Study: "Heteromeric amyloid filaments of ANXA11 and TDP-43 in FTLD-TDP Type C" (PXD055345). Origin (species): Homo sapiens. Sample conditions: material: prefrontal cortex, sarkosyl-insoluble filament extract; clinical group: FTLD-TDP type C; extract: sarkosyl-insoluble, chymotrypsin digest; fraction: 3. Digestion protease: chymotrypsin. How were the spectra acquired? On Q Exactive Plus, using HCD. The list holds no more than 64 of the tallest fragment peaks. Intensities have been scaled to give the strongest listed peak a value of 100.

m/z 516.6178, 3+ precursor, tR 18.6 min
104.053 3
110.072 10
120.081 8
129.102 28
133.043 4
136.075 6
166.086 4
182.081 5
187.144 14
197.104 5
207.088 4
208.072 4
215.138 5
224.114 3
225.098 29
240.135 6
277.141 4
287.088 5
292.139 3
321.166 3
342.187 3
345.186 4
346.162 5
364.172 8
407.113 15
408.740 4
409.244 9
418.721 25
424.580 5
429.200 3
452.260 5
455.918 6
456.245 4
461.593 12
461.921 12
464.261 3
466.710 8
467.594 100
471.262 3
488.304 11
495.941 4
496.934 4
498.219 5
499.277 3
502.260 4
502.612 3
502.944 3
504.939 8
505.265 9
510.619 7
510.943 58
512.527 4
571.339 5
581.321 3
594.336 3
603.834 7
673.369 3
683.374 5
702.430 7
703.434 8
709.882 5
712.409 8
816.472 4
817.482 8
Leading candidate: ANRIKEAARRSEF (prob. 90%)
Molecular formula: C65H110N24O20 | Error: -0.8 ppm | Matched intensity: 22% | Backbone bonds with an ion: 3 of 12 | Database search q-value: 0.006 | Residues the ladder does not order: A1-R3, I4-E6, A7-E12
Interpreted peaks:
- 120.081: imm(F)
- 166.086: y1
- 342.187: b3
- 418.721: y7^2
- 510.619: parent-18^3
- 510.943: parent-17^3
- 603.834: y10^2
- 673.369: y11-17^2
- 683.374: b12-17^2
- 712.409: b6